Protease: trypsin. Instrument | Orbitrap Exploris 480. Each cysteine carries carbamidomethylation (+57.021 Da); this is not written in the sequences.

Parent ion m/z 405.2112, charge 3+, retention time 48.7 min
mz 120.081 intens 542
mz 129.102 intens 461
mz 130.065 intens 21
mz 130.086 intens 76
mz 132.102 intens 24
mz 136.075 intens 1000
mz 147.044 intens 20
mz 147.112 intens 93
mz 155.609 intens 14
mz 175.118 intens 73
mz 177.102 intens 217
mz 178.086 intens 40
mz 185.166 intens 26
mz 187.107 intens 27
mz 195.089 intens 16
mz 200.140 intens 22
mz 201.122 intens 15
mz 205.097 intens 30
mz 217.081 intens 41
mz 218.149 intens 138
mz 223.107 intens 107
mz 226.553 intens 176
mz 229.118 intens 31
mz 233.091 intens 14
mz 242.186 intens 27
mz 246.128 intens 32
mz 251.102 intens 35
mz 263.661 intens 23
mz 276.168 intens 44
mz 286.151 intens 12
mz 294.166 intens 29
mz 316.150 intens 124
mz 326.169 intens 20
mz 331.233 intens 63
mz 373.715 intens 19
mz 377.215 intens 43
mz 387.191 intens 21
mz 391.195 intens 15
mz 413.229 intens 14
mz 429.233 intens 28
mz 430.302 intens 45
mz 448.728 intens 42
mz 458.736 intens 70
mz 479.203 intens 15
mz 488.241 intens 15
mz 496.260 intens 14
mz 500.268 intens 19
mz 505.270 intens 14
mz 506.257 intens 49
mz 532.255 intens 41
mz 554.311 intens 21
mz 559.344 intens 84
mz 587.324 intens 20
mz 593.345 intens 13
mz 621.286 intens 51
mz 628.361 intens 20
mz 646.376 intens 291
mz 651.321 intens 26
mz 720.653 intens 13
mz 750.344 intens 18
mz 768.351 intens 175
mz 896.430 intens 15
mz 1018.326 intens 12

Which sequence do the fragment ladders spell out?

The precursor is at m/z 405.2112, its charge is 3+, and its neutral mass is 1212.612 Da.

Start at 19.018 (water plus a proton) and follow the y series from the C-terminus:
y1 175.118: +156.100 = R
y2 276.168: +101.050 = T
y3 377.215: +101.047 = T
y4 506.257: +129.042 = E
y5 621.286: +115.029 = D
y6 768.351: +147.065 = F
What remains between the final y ion and the whole peptide (MH+)? 445.27 = a gap, left open

For the b series, read from the N-terminus and start from a proton (1.007):
b2 205.097: +204.090 = a gap that may be F + G (this step gives no order)
b? 593.345: +388.248 = a gap, left open

b 205.097 plus y 768.351 differs from the neutral mass plus two protons by 241.18 = a gap that may be K + L/I (this step gives no order)

Putting the steps together: [204.090][241.18]FDETTR. This is not a full sequence.

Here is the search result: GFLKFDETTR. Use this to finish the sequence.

204.090: GF, 204.090 by calculation
241.18: LK, 241.179 by calculation
Peptide mass: 1212.614 Da (calculated).

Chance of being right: 0.99
Ions assigned:
mz,ion
120.081,imm F
177.102,a2
768.351,y6
175.118,y1
621.286,y5
506.257,y4
276.168,y2
377.215,y3
448.728,y7^2+
205.097,b2
750.344,y6-H2O
391.195,internal KFD
488.241,y4-H2O
496.260,y8-H2O^2+
505.270,y8^2+
593.345,b5